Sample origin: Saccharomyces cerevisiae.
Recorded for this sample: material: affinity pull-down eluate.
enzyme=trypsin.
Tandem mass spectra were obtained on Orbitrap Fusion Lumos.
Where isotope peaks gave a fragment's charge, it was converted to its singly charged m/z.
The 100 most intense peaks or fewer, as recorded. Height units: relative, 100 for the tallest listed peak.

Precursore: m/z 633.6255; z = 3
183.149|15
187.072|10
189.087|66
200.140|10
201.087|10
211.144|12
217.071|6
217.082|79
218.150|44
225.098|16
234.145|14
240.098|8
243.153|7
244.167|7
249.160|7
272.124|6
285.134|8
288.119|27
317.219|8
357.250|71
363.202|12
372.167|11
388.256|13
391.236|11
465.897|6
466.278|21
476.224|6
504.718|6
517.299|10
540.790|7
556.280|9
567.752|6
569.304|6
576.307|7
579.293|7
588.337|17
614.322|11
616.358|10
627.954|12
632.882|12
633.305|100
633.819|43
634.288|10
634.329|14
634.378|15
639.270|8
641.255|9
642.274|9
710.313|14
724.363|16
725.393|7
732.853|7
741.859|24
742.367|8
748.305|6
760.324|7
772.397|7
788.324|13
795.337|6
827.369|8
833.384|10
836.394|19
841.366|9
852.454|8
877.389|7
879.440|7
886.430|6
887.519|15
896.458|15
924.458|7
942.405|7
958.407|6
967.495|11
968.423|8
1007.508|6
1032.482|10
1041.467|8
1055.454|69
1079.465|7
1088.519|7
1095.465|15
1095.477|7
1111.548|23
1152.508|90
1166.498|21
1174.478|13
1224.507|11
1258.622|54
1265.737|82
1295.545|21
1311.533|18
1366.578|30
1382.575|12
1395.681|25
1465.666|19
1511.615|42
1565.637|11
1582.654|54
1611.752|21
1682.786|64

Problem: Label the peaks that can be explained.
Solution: y(2) +AK 218.150; y(3) +V 317.219; y(4) +A 388.256; y(5) +E 517.299; y(6) +A 588.337; y(7) +H 725.393; y(7)++ 363.202; y(9) +GN 896.458; y(11) +SQ 1111.548; y(11)++ 556.280; y(12) +F 1258.622; y(13) +H 1395.681; y(14)++ +S 741.859; y(15) +E 1611.752; y(16) +A 1682.786; b(2) +SE 217.082; b(3) +A 288.119; b(6) +ESH 641.255; b(7) +F 788.324; b(11) 1174.478; b(12) +H 1311.533; b(13) +A 1382.575; b(14) +E 1511.615; b(15) +A 1582.654; b(16)++ +V 841.366; y(2)-H2O 200.140; y(9)-NH3 879.440; y(14)-H2O++ 732.853; y(16)-NH3++ 833.384; b(15)-NH3 1565.637; a(2) 189.087; a(7) 760.324; p-NH3+++ 627.954; int. EA 201.087; int. SH 225.098; int. AEA 272.124; int. HF 285.134; int. SHF 372.167; y(14)++ M+1 742.367

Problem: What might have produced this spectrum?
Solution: SEAESHFSQGNHAEAVAK
Confidence: 0.99

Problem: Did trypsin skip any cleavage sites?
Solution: Zero missed sites.